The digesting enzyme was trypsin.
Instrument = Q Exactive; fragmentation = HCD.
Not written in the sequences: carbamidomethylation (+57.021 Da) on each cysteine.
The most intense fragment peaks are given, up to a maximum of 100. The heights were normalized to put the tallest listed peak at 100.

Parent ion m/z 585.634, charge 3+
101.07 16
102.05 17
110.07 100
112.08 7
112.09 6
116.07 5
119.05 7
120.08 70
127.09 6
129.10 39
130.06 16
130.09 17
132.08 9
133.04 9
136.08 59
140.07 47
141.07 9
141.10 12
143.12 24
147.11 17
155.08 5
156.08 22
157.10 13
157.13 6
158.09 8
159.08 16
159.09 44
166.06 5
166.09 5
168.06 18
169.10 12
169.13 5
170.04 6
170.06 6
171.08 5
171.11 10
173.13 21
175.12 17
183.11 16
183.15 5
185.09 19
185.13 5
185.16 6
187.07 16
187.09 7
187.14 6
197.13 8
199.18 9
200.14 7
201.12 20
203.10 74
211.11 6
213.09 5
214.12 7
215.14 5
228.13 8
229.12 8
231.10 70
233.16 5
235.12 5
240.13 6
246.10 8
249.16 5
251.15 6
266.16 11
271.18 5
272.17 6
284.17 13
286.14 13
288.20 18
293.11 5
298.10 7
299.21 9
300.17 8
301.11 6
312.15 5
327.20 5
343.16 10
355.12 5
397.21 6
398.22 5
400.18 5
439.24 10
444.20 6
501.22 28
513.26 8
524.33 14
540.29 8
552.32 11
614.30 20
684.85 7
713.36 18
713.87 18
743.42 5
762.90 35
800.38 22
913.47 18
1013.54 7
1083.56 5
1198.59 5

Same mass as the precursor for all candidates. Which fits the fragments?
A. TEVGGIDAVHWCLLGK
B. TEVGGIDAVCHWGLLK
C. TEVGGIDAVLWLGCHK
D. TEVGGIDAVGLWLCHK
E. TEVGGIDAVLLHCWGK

C; TEVGGIDAVLWLGCHK. A count of matched b and y ions gives 9 for A, 10 for B, 13 for C, 10 for D and 10 for E.

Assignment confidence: very high
Peak labels: 102.05 -> imm. E, 110.07 -> imm. H, 129.10 -> y(1)-H2O, 130.09 -> y(1)-NH3, 133.04 -> imm. C(cam), 147.11 -> y(1), 159.09 -> imm. W, 203.10 -> a(2), 213.09 -> b(2)-H2O, 214.12 -> internal-VGG, 228.13 -> internal-GGI, 231.10 -> b(2), 266.16 -> y(2)-H2O, 284.17 -> y(2), 286.14 -> internal-EVG, 312.15 -> b(3)-H2O, 327.20 -> internal-VGGI, 343.16 -> internal-EVGG, 355.12 -> internal-GCH, 444.20 -> b(5), 501.22 -> y(4), 614.30 -> y(5), 684.85 -> y(12)^2, 713.36 -> y(13)^2, 713.87 -> y(13)^2 isotope, 762.90 -> y(14)^2, 800.38 -> y(6), 913.47 -> y(7), 1083.56 -> y(9), 1198.59 -> y(10)